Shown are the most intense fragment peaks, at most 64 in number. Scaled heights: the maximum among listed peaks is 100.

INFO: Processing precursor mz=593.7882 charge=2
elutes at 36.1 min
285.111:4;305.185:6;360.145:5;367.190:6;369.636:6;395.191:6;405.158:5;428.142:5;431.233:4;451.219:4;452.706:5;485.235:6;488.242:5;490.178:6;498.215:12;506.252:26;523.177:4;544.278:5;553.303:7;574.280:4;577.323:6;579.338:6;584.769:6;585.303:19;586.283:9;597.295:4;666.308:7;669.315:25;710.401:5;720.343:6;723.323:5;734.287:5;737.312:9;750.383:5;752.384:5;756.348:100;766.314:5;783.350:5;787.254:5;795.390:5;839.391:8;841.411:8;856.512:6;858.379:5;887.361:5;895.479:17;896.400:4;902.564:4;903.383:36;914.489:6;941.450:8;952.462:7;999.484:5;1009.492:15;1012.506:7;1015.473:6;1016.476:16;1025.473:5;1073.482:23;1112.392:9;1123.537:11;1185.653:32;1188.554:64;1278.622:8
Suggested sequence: LGLM(ox)SYSNSAK (99%)
Monoisotopic mass: 1185.5700 Da
Error: -6.8 ppm
Intensity explained: 38%
Cleavages seen: 7 of 10
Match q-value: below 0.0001
Neutral mass: 1185.562 Da
Explained peaks:
y3 305.185
b4 431.233
y5-H2O 488.242
y5 506.252
y6 669.315
y7 756.348
y8 903.383
y9-CH4SO 952.462
y10-CH4SO 1009.492
y9 1016.476
y10 1073.482

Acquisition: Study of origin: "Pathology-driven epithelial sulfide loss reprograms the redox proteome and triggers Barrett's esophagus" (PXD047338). The sample analysed here came from Homo sapiens. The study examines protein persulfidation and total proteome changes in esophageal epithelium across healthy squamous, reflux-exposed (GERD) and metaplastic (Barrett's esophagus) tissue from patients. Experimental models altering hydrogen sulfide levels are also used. Sample conditions: material: esophageal biopsy. Protease used: trypsin. The measurements were made on timsTOF Pro 2.